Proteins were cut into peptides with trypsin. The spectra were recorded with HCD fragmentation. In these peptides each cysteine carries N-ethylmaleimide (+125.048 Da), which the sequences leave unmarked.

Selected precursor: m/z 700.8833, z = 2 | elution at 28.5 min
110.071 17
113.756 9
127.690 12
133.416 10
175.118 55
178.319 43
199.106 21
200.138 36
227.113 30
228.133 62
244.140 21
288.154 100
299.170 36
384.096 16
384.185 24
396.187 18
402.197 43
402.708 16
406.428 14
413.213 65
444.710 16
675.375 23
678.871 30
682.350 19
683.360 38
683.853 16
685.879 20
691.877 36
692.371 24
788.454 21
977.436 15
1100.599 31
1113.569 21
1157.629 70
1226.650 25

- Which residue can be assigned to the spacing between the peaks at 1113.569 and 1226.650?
  The interval measures 113.081 and matches leucine or isoleucine (L/I), residue mass 113.084.

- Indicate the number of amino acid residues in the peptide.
  Its length is 13 residues.

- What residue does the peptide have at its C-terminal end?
  Arginine [R].

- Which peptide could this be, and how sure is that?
  SRGPSQLSQATIR, probability 0.99

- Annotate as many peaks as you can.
  175.118 (y1), 227.113 (b2-NH3), 244.140 (b2), 675.375 (y6), 691.877 (precursor-H2O^2), 692.371 (precursor-NH3^2), 788.454 (y7), 1100.599 (y10), 1113.569 (b11), 1157.629 (y11), 1226.650 (b12)

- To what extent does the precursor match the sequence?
  Calculation gives m/z 700.8839, hence an error of -0.8 ppm.

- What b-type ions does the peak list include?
  b2, b11 and b12.